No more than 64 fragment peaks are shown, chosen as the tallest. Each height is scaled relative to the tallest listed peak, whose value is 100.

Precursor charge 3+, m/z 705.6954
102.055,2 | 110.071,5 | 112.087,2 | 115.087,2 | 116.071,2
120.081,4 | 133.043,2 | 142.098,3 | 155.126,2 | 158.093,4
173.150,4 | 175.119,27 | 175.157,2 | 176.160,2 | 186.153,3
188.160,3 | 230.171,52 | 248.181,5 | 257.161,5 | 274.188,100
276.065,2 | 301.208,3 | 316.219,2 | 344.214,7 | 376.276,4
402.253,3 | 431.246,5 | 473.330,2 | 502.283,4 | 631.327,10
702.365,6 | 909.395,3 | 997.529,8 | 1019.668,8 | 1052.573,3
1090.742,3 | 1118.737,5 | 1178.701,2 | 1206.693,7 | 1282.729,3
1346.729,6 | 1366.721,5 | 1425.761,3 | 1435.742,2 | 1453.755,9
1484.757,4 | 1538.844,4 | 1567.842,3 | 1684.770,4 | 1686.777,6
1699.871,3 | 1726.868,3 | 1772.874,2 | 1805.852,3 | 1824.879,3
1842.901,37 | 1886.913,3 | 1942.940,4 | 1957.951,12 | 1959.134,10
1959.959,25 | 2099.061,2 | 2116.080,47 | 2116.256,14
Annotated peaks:
m/z 175.119: y1
m/z 274.188: y2
m/z 909.395: y7
m/z 1484.757: y10
m/z 344.214: b1
m/z 431.246: b2
m/z 502.283: b3
m/z 631.327: b4
m/z 702.365: b5
m/z 1206.693: b7
m/z 1366.721: b8
m/z 1453.755: b9
m/z 1726.868: b11
m/z 158.093: y1-NH3
m/z 257.161: y2-NH3
m/z 1435.742: b9-H2O
m/z 1824.879: b12-NH3
m/z 316.219: a1
m/z 1178.701: a7
m/z 1425.761: a9
m/z 102.055: immonium E
m/z 112.087: immonium R-NH3
m/z 120.081: immonium F
m/z 133.043: immonium C(cam)
m/z 230.171: intact tag
Likeliest peptide: (+229.16)-NSAEAFK(+229.16)C(+57.02)SIC(+57.02)DVR
Confidence: high
Modified residues: a TMT 6/10/11-plex tag on the N-terminus, a TMT 6/10/11-plex tag on K7, carbamidomethylation on C8 and carbamidomethylation on C11 | Intensity explained: 51% | Bond coverage: 11 of 13 | Protein's organism: Homo sapiens | Order taken from the database: F6-K7, I10-C11

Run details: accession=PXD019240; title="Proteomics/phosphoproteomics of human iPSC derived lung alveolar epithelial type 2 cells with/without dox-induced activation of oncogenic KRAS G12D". The sample comes from Homo sapiens. The protease here was trypsin. Measured on Q Exactive HF-X. The software merged each recognised isotope cluster into one peak at charge 1.